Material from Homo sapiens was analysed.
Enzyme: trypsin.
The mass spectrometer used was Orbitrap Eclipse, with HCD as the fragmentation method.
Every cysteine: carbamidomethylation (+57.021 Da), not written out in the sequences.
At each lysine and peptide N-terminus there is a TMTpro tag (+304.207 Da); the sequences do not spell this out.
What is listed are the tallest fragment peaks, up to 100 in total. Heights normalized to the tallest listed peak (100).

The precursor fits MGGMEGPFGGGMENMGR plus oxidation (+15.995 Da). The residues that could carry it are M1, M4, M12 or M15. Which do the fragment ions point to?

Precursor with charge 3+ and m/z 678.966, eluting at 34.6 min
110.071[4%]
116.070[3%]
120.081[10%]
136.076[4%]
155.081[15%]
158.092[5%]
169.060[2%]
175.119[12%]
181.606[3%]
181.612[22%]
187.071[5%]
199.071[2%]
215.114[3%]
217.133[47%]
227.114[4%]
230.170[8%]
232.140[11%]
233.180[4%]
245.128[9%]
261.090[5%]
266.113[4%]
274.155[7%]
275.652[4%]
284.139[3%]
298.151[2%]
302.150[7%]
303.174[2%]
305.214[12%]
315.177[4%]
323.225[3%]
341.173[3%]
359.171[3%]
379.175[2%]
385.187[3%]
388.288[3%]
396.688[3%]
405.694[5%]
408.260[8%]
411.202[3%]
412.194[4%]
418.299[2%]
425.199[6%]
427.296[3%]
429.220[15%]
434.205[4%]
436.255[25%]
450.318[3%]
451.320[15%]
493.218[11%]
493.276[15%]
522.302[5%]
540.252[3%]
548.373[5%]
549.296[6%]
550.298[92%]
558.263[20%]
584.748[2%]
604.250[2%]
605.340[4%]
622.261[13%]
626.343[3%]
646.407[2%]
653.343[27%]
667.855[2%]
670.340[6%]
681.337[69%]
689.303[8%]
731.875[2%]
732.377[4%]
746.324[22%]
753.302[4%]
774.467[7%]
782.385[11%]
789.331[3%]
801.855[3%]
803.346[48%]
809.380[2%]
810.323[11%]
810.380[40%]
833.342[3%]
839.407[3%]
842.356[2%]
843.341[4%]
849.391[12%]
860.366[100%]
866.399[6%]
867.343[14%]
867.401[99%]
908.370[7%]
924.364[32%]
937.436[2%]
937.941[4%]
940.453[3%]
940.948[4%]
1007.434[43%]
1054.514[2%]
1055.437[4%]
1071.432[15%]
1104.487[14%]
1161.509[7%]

Putting the modification on M15 matches y3+ at 379.175, y4+ at 493.218 and y5+ at 622.261; putting it on M12 does not. A fit to b4+ at 681.337, b5+ at 810.380 and b6+ at 867.401 is obtained with M15 and not with M4. b3+ at 550.298, b4+ at 681.337 and b6+ at 867.401 can be explained by M15 but not by M1. The site turns out to be M15: MGGMEGPFGGGMENM(+15.99)GR.

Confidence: 99%
Fragment ions: 860.366 y9-CH4SO+, 867.401 b6+, 550.298 b3+, 681.337 b4+, 803.346 y8-CH4SO+, 217.133 internal PF-CO, 1007.434 y10-CH4SO+, 810.380 b5+, 924.364 y9+, 653.343 a4+, 436.255 b1+, 746.324 y7-CH4SO+, 558.263 y5-CH4SO+, 429.220 y4-CH4SO+, 155.081 internal GP, 493.276 b2+, 1071.432 y10+, 867.343 y8+, 1104.487 y11-CH4SO+, 622.261 y5+, 305.214 tag ion, 849.391 b6-H2O+, 175.119 y1+, 232.140 y2+, 782.385 a5+, 810.323 y7+, 493.218 y4+, 120.081 immonium F, 245.128 internal PF, 408.260 a1+, 689.303 y6-CH4SO+, 302.150 internal GPF, 1161.509 y12-CH4SO+, 261.090 internal ME, 158.092 y1-NH3+, 187.071 internal EG, 522.302 a3+, 315.177 y3-CH4SO+, 753.302 y6+, 839.407 a6+, 215.114 y2-NH3+, 359.171 internal GPFG, 584.748 y11++, 604.250 y5-H2O+, 169.060 internal EG-H2O, 379.175 y3+